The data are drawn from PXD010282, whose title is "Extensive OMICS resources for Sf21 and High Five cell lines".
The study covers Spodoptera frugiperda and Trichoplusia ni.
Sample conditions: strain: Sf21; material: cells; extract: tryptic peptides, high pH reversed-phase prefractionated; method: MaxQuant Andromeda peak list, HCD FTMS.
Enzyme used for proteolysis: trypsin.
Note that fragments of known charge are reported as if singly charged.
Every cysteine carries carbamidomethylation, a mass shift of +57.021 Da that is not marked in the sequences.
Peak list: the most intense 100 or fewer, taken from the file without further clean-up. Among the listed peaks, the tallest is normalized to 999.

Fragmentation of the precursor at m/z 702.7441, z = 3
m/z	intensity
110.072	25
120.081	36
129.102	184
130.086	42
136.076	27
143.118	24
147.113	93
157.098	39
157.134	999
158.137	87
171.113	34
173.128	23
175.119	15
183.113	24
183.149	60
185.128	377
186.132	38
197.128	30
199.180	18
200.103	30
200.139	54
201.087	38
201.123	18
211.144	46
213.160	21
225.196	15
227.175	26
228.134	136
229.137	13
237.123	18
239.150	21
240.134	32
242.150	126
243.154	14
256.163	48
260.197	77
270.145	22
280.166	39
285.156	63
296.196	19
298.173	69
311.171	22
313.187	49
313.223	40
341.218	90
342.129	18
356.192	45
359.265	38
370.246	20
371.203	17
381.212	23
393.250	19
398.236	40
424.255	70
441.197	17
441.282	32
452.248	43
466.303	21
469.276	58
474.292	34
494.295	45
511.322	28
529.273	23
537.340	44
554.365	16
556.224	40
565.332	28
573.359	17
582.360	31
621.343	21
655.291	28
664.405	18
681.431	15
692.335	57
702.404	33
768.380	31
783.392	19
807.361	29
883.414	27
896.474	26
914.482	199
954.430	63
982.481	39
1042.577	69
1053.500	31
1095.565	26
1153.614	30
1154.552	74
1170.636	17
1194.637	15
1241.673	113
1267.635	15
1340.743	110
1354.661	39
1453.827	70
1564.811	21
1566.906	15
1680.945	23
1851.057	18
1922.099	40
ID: AIAGLNLLVAQKPDEVDVLK
Assignment confidence: 0.99
Molecular formula: C95H164N24O29 | Theoretical neutral mass: 2105.2096 Da | Mass error: +0.4 ppm | Intensity explained: 68% | Backbone bonds with an ion: 16 of 19 | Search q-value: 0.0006 | Order not fixed by the main ion series: A1-I2, P13-E15
Assignments:
y1-H2O: 129.102
y1-NH3: 130.086
internal GL-CO: 143.118
y1: 147.113
a2: 157.134
a2 M+1: 158.137
internal GL: 171.113
b2: 185.128
b2 M+1: 186.132
internal LL-CO: 199.180
internal AQ: 200.103
internal LN-CO: 200.139
internal LV: 213.160
internal LL: 227.175
internal LN: 228.134
internal LN M+1: 229.137
internal IAG: 242.150
internal IAG M+1: 243.154
b3: 256.163
y2: 260.197
internal GLN: 285.156
b4: 313.187
internal LNL: 341.218
internal PDE: 342.129
internal AGLN: 356.192
y3: 359.265
internal GLNL: 398.236
internal PDEV: 441.197
y4: 474.292
internal PDEVD: 556.224
y5: 573.359
y11++: 621.343
internal PDEVDV: 655.291
y8-H2O: 896.474
y8: 914.482
y9: 1042.577
y10-NH3: 1153.614
y10: 1170.636
y11: 1241.673
y12: 1340.743
y13: 1453.827
y14: 1566.906
y15: 1680.945
y17: 1851.057
y18: 1922.099